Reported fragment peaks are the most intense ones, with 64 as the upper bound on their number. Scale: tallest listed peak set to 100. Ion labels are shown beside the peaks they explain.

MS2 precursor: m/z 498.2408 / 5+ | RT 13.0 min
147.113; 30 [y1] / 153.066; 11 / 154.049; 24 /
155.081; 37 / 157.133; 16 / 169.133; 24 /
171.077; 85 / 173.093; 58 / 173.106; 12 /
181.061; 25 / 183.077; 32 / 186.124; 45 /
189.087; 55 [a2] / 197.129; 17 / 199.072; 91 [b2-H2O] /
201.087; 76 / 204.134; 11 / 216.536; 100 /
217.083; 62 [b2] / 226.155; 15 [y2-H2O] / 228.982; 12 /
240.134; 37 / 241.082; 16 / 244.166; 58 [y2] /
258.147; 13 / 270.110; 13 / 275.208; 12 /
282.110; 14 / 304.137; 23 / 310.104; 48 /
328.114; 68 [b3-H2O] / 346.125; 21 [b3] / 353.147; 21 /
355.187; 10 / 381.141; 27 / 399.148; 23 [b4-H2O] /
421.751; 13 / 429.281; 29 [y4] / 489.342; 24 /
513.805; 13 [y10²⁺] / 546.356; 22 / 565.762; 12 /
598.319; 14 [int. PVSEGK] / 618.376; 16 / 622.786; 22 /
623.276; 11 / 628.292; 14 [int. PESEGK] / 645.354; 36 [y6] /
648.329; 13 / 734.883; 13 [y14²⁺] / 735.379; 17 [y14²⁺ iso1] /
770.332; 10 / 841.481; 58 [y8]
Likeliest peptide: ESEAESEEKPESEGKPVSEGKPK [high, 90%]
PTMs: none | Formula: C103H167N27O44 | Explained intensity: 39% | Bonds covered: 9 of 22 | Taxon: Bos taurus | Observed mass: 2486.168 Da | Residues whose order the peaks leave open: E1-S2, A4-K9, P10-E13, G14-K15, P16-V17, S18-E19, G20-K21

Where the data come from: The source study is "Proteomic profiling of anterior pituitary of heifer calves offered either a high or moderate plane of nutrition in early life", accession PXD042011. Organism of origin: Bos taurus. Sample conditions: material: anterior pituitary; time: 21 weeks of age. Protein cleavage by trypsin. Fragment spectra were generated by HCD and measured on Q Exactive HF.